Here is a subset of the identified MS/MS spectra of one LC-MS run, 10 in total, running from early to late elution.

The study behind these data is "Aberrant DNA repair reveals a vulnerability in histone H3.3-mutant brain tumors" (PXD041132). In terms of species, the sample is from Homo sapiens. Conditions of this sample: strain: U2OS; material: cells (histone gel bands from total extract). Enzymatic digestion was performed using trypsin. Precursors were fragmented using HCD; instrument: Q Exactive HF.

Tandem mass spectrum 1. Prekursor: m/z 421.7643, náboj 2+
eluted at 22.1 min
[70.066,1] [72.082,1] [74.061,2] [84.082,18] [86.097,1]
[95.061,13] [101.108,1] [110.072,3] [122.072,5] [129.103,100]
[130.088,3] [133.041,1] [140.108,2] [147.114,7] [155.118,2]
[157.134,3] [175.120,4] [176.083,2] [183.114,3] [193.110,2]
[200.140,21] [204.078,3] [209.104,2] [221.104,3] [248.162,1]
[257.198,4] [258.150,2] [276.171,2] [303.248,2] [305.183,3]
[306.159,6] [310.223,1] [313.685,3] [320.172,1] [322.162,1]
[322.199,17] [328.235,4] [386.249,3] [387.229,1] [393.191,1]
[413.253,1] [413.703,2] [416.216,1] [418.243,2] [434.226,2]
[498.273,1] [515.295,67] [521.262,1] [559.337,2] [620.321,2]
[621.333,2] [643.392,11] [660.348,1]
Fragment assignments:
175.120 y1 +R
276.171 y2 +T
418.243 y4 +AA
515.295 y5 +P
258.150 y5 2+
643.392 y6 +K
322.199 y6 2+
386.249 y7 2+ +K
200.140 b2 +AK
328.235 b3 +K
498.273 y5-NH3
313.685 y6-NH3 2+
183.114 b2-NH3
310.223 b3-H2O
413.253 prec-NH3 2+
257.198 internal-KK
70.066 imm. P
74.061 imm. T
84.082 imm. K-NH3
101.108 imm. K
Proposed peptide: AKKPAATR
ID confidence: firm
PTMs: none
Formula: C36H67N13O10
Calculated mass: 841.5134 Da
Precursor mass error: +0.8 ppm
Matched intensity: 48%

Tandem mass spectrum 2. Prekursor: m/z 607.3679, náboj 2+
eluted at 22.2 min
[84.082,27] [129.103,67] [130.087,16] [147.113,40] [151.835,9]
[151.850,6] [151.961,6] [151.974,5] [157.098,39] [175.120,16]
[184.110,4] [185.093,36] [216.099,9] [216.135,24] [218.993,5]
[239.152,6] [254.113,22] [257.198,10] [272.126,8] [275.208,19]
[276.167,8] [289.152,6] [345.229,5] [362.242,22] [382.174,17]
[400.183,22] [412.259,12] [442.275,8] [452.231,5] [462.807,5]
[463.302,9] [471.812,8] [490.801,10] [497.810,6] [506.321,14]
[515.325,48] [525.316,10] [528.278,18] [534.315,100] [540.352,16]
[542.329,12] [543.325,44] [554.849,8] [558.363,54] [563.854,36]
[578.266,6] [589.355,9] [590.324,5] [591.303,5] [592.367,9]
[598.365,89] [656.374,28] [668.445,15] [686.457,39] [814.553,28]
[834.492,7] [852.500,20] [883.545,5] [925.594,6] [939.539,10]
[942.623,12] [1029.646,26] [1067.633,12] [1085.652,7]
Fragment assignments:
147.113 y1 +K
275.208 y2 +K
362.242 y3 +S
558.363 y5 +PV
686.457 y6 +K
814.553 y7 +K
942.623 y8 +Q
471.812 y8 2+
1029.646 y9 +S
515.325 y9 2+
563.854 y10 2+ +P
185.093 b2 +SP
272.126 b3 +S
400.183 b4 +Q
528.278 b5 +K
656.374 b6 +K
852.500 b8 +PV
939.539 b9 +S
1067.633 b10 +K
534.315 b10 2+
129.103 y1-H2O
130.087 y1-NH3
257.198 y2-H2O
540.352 y5-H2O
668.445 y6-H2O
925.594 y8-NH3
462.807 y8-H2O 2+
463.302 y8-NH3 2+
506.321 y9-H2O 2+
554.849 y10-H2O 2+
254.113 b3-H2O
382.174 b4-H2O
834.492 b8-H2O
525.316 b10-H2O 2+
157.098 a2
598.365 prec-H2O 2+
216.099 internal-SQ
216.135 internal-SK
412.259 internal-KPVS
84.082 imm. K-NH3
Proposed peptide: SPSQKKPVSKK
ID confidence: firm
PTMs: none
Formula: C53H96N16O16
Calculated mass: 1212.7190 Da
Precursor mass error: +1.8 ppm
Matched intensity: 83%

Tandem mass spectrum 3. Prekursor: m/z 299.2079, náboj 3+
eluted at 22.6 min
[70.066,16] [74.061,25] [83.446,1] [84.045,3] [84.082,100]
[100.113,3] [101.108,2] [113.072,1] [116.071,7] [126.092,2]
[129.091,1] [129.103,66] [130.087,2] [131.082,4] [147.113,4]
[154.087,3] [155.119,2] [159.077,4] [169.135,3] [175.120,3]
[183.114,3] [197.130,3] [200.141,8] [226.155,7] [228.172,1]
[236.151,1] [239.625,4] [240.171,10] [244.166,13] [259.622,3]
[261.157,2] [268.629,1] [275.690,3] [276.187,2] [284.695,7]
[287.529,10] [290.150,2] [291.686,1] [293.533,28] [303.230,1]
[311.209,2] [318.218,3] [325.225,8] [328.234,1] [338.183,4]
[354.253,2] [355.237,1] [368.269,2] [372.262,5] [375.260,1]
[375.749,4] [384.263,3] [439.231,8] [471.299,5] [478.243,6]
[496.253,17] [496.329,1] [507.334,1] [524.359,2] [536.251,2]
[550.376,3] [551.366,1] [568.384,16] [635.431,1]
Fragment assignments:
147.113 y1 +K
74.061 y1 2+
244.166 y2 +P
372.262 y3 +K
568.384 y5 +PV
284.695 y5 2+
384.263 y7 2+ +AK
200.141 b2 +KA
328.234 b3 +K
524.359 b5 +PV
375.260 b7 2+ +KP
129.103 y1-H2O
130.087 y1-NH3
226.155 y2-H2O
354.253 y3-H2O
355.237 y3-NH3
375.749 y7-NH3 2+
183.114 b2-NH3
311.209 b3-NH3
507.334 b5-NH3
635.431 b6-NH3
318.218 b6-NH3 2+
101.108 a1
293.533 prec-NH3 3+
325.225 internal-KPV
70.066 imm. P
84.082 imm. K-NH3
Proposed peptide: KAKPVKPK
ID confidence: firm
PTMs: none
Formula: C42H78N12O9
Calculated mass: 894.6015 Da
Precursor mass error: +0.4 ppm
Matched intensity: 71%

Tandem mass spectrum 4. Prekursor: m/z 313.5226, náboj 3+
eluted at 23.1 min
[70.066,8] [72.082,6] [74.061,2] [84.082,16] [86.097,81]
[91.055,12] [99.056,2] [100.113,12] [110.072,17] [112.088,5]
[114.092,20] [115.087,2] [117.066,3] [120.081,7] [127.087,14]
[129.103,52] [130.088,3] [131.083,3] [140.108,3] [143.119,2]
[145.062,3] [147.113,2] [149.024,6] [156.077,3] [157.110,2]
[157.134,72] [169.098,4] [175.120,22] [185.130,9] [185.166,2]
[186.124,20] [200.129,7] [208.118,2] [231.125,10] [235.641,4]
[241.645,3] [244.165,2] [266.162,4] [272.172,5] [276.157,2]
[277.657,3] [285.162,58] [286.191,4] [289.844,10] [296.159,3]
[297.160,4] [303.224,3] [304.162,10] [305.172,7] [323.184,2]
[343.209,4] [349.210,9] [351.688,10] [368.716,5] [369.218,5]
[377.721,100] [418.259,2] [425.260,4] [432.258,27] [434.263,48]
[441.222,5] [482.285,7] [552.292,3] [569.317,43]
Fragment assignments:
175.120 y1 +R
304.162 y2 +E
432.258 y3 +K
569.317 y4 +H
285.162 y4 2+
349.210 y5 2+ +K
377.721 y6 2+ +G
434.263 y7 2+ +L
289.844 y7 3+
185.130 b2 +AL
157.110 y1-H2O
208.118 y3-NH3 2+
552.292 y4-NH3
276.157 y4-H2O 2+
368.716 y6-H2O 2+
425.260 y7-H2O 2+
157.134 a2
186.124 internal-GK
266.162 internal-KH
323.184 internal-GKH
84.082 imm. K-NH3
86.097 imm. L/I
110.072 imm. H
112.088 imm. R-NH3
Proposed peptide: ALGKHKER
ID confidence: firm
PTMs: none
Formula: C40H71N15O11
Calculated mass: 937.5457 Da
Precursor mass error: +0.2 ppm
Matched intensity: 69%

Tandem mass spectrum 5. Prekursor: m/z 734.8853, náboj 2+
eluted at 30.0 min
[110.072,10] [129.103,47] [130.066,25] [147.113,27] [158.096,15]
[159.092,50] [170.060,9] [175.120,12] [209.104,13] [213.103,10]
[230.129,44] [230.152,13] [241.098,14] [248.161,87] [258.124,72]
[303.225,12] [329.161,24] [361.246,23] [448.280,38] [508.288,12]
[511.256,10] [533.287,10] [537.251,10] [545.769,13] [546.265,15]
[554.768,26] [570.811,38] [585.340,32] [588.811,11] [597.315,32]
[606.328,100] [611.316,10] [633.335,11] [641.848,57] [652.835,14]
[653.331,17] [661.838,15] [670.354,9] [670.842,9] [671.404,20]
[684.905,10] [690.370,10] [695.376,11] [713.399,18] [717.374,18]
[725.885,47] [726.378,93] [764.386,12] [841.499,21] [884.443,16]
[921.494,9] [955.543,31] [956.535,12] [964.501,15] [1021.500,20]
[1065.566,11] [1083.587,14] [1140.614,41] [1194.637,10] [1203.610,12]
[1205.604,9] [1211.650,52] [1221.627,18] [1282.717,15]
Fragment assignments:
147.113 y1 +K
248.161 y2 +T
361.246 y3 +I
448.280 y4 +S
585.340 y5 +H
713.399 y6 +Q
841.499 y7 +K
955.543 y8 +N
1083.587 y9 +Q
1140.614 y10 +G
570.811 y10 2+
1211.650 y11 +A
606.328 y11 2+
641.848 y12 2+ +A
258.124 b2 +WA
329.161 b3 +A
884.443 b8
1021.500 b9 +H
511.256 b9 2+
554.768 b10 2+ +S
1221.627 b11 +I
611.316 b11 2+
661.838 b12 2+ +T
129.103 y1-H2O
230.152 y2-H2O
695.376 y6-H2O
1065.566 y9-H2O
533.287 y9-H2O 2+
1194.637 y11-NH3
597.315 y11-H2O 2+
633.335 y12-NH3 2+
545.769 b10-H2O 2+
546.265 b10-NH3 2+
1203.610 b11-H2O
652.835 b12-H2O 2+
653.331 b12-NH3 2+
230.129 a2
725.885 prec-H2O 2+
726.378 prec-NH3 2+
110.072 imm. H
159.092 imm. W
Proposed peptide: WAAGQNKQHSITK
ID confidence: firm
PTMs: none
Formula: C64H101N21O19
Calculated mass: 1467.7583 Da
Precursor mass error: -1.5 ppm
Matched intensity: 81%

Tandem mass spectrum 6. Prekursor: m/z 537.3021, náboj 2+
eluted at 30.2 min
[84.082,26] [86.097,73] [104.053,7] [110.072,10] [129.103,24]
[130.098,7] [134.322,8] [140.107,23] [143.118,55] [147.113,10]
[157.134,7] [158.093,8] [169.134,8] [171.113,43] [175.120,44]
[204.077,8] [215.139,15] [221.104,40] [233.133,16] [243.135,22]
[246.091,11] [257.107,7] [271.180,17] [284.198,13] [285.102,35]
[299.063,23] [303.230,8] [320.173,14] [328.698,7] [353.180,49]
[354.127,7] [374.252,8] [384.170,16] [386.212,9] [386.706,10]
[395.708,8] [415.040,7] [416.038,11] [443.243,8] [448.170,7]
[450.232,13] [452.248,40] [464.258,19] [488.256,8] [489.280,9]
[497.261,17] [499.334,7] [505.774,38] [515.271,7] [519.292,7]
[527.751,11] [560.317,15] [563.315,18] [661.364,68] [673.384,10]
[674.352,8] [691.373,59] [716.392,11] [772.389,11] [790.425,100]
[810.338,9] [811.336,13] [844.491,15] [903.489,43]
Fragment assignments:
147.113 y1 +K
374.252 y3 +RA
489.280 y4 +D
560.317 y5 +A
661.364 y6 +T
395.708 y7 2+ +E
903.489 y8 +I
452.248 y8 2+
171.113 b2 +AV
284.198 b3 +I
129.103 y1-H2O
772.389 y7-H2O
386.706 y7-H2O 2+
443.243 y8-H2O 2+
143.118 a2
84.082 imm. K-NH3
86.097 imm. L/I
Proposed peptide: AVIETADRAK
ID confidence: firm
PTMs: none
Formula: C45H80N14O16
Calculated mass: 1072.5877 Da
Precursor mass error: +1.8 ppm
Matched intensity: 36%

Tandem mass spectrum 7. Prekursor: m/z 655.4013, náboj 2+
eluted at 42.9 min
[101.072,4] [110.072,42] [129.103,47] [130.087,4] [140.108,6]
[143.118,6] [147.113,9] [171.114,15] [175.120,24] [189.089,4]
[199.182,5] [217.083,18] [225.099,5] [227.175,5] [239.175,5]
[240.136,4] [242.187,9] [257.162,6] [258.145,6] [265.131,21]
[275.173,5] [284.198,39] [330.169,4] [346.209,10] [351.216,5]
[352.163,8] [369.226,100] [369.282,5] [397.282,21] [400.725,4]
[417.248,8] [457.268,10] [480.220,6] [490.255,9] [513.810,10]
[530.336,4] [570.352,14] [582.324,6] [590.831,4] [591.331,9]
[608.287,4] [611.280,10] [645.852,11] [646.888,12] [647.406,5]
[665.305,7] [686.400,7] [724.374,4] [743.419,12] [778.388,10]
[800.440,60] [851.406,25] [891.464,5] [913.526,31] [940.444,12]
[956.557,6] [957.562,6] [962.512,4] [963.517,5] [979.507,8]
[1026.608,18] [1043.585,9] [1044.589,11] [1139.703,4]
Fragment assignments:
175.120 y1 +R
686.400 y6
743.419 y7 +G
800.440 y8 +G
400.725 y8 2+
913.526 y9 +I
457.268 y9 2+
1026.608 y10 +L
513.810 y10 2+
1139.703 y11 +I
570.352 y11 2+
171.114 b2 +AV
284.198 b3 +I
397.282 b4 +L
143.118 a2
646.888 prec-NH3 2+
101.072 imm. Q
Proposed peptide: AVILIGGPQKGTR
ID confidence: firm
PTMs: none
Formula: C58H104N18O16
Calculated mass: 1308.7878 Da
Precursor mass error: +0.2 ppm
Matched intensity: 36%
Apparently also in the isolation window: SEIKGFYDPPR (2+, m/z 654.83): b2 217.083, b3 330.169, y3 369.226, y7 851.406, b8 940.444, y8 979.507

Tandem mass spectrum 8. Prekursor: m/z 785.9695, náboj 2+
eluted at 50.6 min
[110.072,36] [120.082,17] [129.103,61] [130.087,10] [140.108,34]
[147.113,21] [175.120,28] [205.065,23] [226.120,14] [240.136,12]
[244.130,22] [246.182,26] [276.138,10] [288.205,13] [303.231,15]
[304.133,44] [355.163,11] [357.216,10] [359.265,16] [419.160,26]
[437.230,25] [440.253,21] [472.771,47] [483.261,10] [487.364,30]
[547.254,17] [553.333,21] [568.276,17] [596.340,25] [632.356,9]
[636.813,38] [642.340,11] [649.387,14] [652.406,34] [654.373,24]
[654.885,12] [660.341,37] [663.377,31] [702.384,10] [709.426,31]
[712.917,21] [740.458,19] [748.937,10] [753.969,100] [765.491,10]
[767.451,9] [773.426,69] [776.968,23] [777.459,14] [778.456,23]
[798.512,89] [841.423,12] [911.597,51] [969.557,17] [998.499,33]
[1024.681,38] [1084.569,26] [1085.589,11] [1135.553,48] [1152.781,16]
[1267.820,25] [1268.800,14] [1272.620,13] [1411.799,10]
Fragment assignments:
147.113 y1 +K
246.182 y2 +V
359.265 y3 +L
487.364 y4 +K
798.512 y7 +PVD
911.597 y8 +I
1024.681 y9 +I
1152.781 y10 +K
205.065 b2 +M(ox)G
304.133 b3 +V
419.160 b4 +D
547.254 b5 +K
660.341 b6 +I
773.426 b7 +I
969.557 b9 +PV
1084.569 b10 +D
663.377 b12 2+ +KL
712.917 b13 2+ +V
129.103 y1-H2O
130.087 y1-NH3
240.136 b3-CH4SO
355.163 b4-CH4SO
483.261 b5-CH4SO
596.340 b6-CH4SO
709.426 b7-CH4SO
654.373 b12-H2O 2+
276.138 a3
753.969 prec-CH4SO 2+
776.968 prec-H2O 2+
777.459 prec-NH3 2+
244.130 internal-DK
357.216 internal-DKI
440.253 internal-PVDK
553.333 internal-PVDKL
652.406 internal-PVDKLV
Proposed peptide: M(ox)GVDKIIPVDKLVK
ID confidence: firm
PTMs: oxidation on M1
Formula: C71H127N17O20S
Calculated mass: 1569.9164 Da
Precursor mass error: +5.1 ppm
Matched intensity: 64%

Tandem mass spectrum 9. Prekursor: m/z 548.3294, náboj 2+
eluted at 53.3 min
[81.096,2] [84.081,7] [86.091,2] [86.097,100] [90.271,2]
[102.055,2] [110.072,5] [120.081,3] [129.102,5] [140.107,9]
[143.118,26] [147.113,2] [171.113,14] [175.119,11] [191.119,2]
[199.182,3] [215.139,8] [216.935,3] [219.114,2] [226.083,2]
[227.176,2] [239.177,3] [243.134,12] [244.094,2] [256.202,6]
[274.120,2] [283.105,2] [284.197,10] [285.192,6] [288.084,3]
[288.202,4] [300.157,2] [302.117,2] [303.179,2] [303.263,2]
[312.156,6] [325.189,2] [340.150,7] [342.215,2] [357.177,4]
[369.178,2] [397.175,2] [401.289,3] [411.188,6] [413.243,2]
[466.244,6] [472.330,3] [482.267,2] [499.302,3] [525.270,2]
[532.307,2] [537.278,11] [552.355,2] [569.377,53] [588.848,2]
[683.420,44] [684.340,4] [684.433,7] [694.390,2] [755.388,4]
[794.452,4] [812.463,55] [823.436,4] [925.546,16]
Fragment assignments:
175.119 y1 +R
288.202 y2 +L
401.289 y3 +L
569.377 y5 +PA
285.192 y5 2+
683.420 y6 +N
342.215 y6 2+
812.463 y7 +E
925.546 y8 +I
171.113 b2 +GL
284.197 b3 +I
413.243 b4 +E
552.355 y5-NH3
794.452 y7-H2O
143.118 a2
256.202 a3
199.182 internal-LI-CO
215.139 internal-IE-CO
226.083 internal-EN-H2O
227.176 internal-LI
243.134 internal-IE
244.094 internal-EN
357.177 internal-IEN
86.097 imm. L/I
102.055 imm. E
Proposed peptide: GLIENPALLR
ID confidence: firm
PTMs: none
Formula: C49H86N14O14
Calculated mass: 1094.6448 Da
Precursor mass error: -0.5 ppm
Matched intensity: 74%

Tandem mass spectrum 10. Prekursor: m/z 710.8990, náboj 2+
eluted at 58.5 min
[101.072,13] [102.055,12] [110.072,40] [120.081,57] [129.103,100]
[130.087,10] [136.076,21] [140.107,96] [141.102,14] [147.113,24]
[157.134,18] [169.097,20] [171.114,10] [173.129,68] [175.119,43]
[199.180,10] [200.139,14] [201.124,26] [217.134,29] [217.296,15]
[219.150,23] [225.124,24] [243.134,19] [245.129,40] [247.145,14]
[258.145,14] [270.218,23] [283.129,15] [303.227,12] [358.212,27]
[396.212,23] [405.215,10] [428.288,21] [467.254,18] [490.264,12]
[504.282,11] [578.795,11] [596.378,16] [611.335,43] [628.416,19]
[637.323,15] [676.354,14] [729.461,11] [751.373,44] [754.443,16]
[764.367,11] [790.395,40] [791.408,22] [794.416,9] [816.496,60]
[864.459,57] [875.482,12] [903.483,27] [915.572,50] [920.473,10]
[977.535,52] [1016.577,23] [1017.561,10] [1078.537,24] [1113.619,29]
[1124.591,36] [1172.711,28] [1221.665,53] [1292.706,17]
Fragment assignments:
175.119 y1 +R
490.264 y4 +SVE
751.373 y6 +NF
864.459 y7 +L
977.535 y8 +L
1221.665 y10 +PF
611.335 y10 2+
1292.706 y11 +A
200.139 b2 +KA
358.212 internal-PFL
102.055 imm. E
120.081 imm. F
Proposed peptide: KAPFLLNFSVER
ID confidence: firm
PTMs: none
Formula: C67H105N17O17
Calculated mass: 1419.7874 Da
Precursor mass error: -2.8 ppm
Matched intensity: 25%